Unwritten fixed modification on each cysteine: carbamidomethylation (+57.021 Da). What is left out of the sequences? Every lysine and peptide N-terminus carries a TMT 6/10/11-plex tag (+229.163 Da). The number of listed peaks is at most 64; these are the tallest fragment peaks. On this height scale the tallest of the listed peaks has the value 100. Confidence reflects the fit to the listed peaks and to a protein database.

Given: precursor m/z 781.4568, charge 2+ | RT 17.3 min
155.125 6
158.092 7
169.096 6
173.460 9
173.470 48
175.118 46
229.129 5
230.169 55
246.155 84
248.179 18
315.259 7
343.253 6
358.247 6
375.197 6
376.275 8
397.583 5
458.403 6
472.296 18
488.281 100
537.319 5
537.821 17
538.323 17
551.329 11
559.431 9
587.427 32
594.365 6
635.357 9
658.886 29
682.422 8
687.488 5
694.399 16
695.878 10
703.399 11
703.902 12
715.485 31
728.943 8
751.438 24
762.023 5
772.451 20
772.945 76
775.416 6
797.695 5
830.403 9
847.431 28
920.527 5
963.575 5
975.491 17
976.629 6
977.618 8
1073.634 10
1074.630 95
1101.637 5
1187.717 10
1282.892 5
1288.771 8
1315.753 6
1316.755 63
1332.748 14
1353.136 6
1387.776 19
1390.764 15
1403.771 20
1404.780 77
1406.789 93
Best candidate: KQPFDLEAR
Confidence: 99%
Also possible: none found
Modifications: only the fixed ones; Theoretical neutral mass: 1560.9030 Da; Mass error: -2.5 ppm; Cleavages seen: 6 of 8; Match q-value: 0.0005; From protein: Uncharacterized protein (CTHT_0029880, G0S8H3); Protein positions: 437-445; Residues the ladder does not order: P3-D5
Peak annotations: y1-NH3+ (158.092), y1+ (175.118), y2-NH3+ (229.129), cleaved tag (230.169), y2+ (246.155), y3+ (375.197), y4+ (488.281), b5++ (537.821), b5++ isotope (538.323), a1+ (559.431), b1+ (587.427), b6++ (594.365), b7++ (658.886), a2+ (687.488), b8++ (694.399), b2+ (715.485), precursor-H2O++ (772.451), precursor-NH3++ (772.945), y7-NH3+ (830.403), y7+ (847.431), y8+ (975.491), b5+ (1074.630), b6+ (1187.717), b7+ (1316.755)

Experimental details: Taxonomy: Thermochaetoides thermophila. Sample details: strain: CGMCC 3.17990; material: mycelium; medium: CCM medium; time: 3 days growth; temperature: 30, 50 and 55 °C mixed in one TMT set; fraction: 7. The protease used was trypsin. Acquisition details: instrument Q Exactive Plus, fragmentation HCD.